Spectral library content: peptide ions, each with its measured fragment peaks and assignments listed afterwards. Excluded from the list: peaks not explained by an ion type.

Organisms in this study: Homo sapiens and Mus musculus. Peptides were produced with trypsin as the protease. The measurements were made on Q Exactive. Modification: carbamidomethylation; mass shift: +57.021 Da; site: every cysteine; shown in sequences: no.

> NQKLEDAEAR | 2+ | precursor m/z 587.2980
84.081[92] [imm. K-NH3]
101.107[17] [imm. K]
175.119[100] [y1]
226.082[29] [b2-NH3]
243.108[39] [b2]
246.156[16] [y2]
446.234[35] [y4]
466.244[28] [y8(2+)]
521.767[18] [y9-NH3(2+)]
561.265[28] [y5]
690.305[57] [y6]
803.395[78] [y7]
Confidence in the match: 0.99

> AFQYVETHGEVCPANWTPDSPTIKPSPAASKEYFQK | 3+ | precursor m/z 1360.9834
347.171[28] [b3]
422.240[11] [y3]
440.288[11] [internal-PTIK]
480.209[11] [b8-NH3(2+)]
510.233[16] [b4]
585.303[15] [y4]
609.303[12] [b5]
740.895[14] [y13(2+)]
741.390[14] [y13(2+) isotope]
852.369[9] [b15(2+)]
896.484[21] [y16(2+)]
929.473[10] [y7]
931.478[12] [y17-NH3(2+)]
940.001[45] [y17(2+)]
945.413[10] [b16(2+)]
958.439[12] [b8-H2O]
976.451[19] [b8]
1046.048[40] [y19(2+)]
1162.517[20] [b10]
1168.599[12] [y10]
1261.584[42] [b11]
1330.655[19] [y24(2+)]
1335.669[13] [y12-NH3]
1352.686[100] [y12]
1355.311[42] [precursor-NH3(3+)]
1410.678[12] [y25(2+)]
1421.623[43] [b12]
1480.773[23] [y13]
1553.267[12] [y28(2+)]
1589.726[17] [b14]
1621.787[13] [y29(2+)]
1622.275[42] [y29(2+) isotope]
1703.734[16] [b15]
1736.816[14] [y31(2+)]
1791.966[16] [y16]
1879.005[16] [y17]
1889.834[18] [b16]
1972.839[15] [b17-H2O]
1973.880[20] [b17-NH3]
1990.850[27] [b17]
2091.069[36] [y19]
2202.974[28] [b19]
Confidence in the match: 0.99

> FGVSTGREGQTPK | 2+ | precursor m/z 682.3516
120.081[35] [imm. F]
129.102[68] [y1-H2O]
130.086[10] [y1-NH3]
147.112[21] [y1]
205.097[29] [b2]
226.155[23] [y2-H2O]
244.165[100] [y2]
304.165[14] [b3]
345.212[10] [y3]
530.776[13] [y10(2+)]
608.818[19] [y12(2+)]
673.350[55] [precursor-H2O(2+)]
973.494[12] [y9]
1019.488[21] [b10]
1060.531[23] [y10]
1092.534[26] [a11]
1102.529[23] [b11-H2O]
1120.539[52] [b11]
Confidence in the match: 0.99

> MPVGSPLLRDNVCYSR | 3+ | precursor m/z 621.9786
129.102[1] [internal-VG-CO]
136.076[1] [imm. Y]
157.097[1] [internal-VG]
169.133[23] [internal-PV-CO]
175.119[3] [y1]
197.128[8] [internal-PV]
201.105[7] [a2]
229.100[5] [b2]
254.150[3] [internal-PVG]
328.168[9] [b3]
341.181[3] [internal-PVGS]
408.189[1] [y3-NH3]
425.214[1] [y3]
578.297[16] [y15(3+)]
585.242[2] [y4]
591.790[2] [y9(2+)]
616.306[2] [precursor-NH3(3+)]
648.327[2] [y10(2+)]
688.344[3] [y11-NH3(2+)]
696.854[29] [y11(2+)]
740.372[8] [y12(2+)]
759.873[4] [y13-H2O(2+)]
760.374[5] [y13-NH3(2+)]
768.882[100] [y13(2+)]
798.349[4] [y6]
809.403[3] [y14-H2O(2+)]
818.416[60] [y14(2+)]
857.938[2] [y15-H2O(2+)]
858.431[3] [y15-NH3(2+)]
866.942[53] [y15(2+)]
913.380[2] [y7]
1052.457[1] [y8-NH3]
1165.542[1] [y9-NH3]
1375.665[1] [y11-NH3]
Confidence in the match: 0.99